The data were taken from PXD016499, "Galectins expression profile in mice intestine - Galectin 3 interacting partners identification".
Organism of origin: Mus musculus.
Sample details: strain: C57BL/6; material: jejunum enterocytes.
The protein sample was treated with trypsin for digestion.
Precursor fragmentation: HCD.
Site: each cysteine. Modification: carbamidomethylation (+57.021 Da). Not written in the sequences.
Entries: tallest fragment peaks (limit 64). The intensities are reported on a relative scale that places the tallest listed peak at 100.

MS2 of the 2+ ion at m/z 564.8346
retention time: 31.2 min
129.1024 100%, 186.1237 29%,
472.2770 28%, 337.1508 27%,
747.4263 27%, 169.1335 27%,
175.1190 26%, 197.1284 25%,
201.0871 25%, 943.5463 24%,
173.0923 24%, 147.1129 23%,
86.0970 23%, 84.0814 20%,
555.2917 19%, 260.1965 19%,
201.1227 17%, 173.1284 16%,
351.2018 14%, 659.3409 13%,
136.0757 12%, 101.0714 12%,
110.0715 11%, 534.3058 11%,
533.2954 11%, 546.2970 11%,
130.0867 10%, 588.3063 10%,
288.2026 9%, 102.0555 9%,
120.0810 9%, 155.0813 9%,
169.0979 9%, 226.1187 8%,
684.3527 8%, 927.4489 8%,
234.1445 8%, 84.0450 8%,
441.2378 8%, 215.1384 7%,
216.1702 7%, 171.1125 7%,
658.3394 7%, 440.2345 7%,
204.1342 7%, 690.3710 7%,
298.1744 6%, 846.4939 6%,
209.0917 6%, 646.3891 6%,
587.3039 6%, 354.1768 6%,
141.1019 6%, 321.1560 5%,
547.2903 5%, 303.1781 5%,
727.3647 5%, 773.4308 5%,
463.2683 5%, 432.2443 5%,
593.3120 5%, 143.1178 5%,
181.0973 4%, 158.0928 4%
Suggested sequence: GKPVTLTGDLK
Chance of being right: 0.99
Chemical formula: C50H89N13O16
Precursor error: -0.3 ppm
Cleavages seen: 7 of 10
Protein's organism: Mus musculus
Precursor neutral mass: 1127.655 Da
Explained peaks: 147.1129 -> y1 | 260.1965 -> y2 | 432.2443 -> y4 | 533.2954 -> y5 | 747.4263 -> y7 | 846.4939 -> y8 | 943.5463 -> y9 | 472.2770 -> y9^2+ | 186.1237 -> b2 | 129.1024 -> y1-H2O | 130.0867 -> y1-NH3 | 463.2683 -> y9-H2O^2+ | 169.0979 -> b2-NH3 | 298.1744 -> internal PVT | 84.0814 -> imm K-NH3 | 86.0970 -> imm L/I